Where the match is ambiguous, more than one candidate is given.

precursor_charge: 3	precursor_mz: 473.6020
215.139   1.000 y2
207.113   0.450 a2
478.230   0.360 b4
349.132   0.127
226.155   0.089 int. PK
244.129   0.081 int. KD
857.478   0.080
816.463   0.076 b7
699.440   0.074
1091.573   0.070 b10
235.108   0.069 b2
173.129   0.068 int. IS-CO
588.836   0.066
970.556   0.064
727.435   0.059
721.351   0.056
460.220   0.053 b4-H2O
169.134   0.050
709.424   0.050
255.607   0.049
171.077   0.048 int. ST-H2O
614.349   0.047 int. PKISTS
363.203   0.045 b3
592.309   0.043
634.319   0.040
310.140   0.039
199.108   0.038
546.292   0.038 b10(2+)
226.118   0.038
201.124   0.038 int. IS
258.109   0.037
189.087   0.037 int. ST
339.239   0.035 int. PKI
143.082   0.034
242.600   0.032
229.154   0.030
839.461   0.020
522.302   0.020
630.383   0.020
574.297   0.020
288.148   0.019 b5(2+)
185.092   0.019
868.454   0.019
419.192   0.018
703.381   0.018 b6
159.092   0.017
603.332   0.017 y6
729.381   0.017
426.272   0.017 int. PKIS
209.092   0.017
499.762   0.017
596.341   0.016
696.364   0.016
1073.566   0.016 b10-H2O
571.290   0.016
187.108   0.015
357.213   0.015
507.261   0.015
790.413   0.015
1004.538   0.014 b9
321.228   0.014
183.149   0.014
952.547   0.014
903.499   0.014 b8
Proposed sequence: SFKDPKISTSLPV
Est. probability: 99%
Molecular formula: C65H107N15O20
Monoisotopic mass: 1417.7817 Da
Bond coverage: 10 of 12
Measured neutral mass: 1417.784 Da

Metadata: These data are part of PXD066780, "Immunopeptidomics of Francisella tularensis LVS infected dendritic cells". Digestion: none; peptides measured without protease treatment. MS instrument: Q Exactive.